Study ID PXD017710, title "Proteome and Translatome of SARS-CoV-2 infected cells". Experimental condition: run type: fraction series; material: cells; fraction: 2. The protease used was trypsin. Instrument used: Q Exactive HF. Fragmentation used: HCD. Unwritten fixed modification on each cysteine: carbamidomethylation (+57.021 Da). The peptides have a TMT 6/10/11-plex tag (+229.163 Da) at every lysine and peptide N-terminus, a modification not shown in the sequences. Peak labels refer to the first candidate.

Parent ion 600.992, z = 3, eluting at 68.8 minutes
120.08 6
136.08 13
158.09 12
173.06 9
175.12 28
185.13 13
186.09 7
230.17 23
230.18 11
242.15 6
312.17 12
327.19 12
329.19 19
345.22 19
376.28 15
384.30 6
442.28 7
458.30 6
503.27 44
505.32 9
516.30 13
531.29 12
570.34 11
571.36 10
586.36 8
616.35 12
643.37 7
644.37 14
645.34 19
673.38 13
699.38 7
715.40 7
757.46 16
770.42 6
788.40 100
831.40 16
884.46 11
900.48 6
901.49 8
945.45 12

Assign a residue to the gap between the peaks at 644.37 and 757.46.
Difference 113.09, in line with leucine or isoleucine (L/I) (residue mass 113.08).

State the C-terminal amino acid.
R = arginine.

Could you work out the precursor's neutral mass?
(m/z − 1.00728) × 3 = 1799.954 Da.

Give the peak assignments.
y1 +R (175.12); y4 +LQD (531.29); y5 +I (644.37); y6 +L (757.46); b3 +ASQ (516.30); b4 +E (645.34); b6 +AD (831.40); b7 +N (945.45); y1-NH3 (158.09); intact tag (230.17)

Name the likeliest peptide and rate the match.
ASQEADNVLILQDR (near certain)

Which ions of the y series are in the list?
y1, y4, y5 and y6.

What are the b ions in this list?
b3, b4, b6 and b7.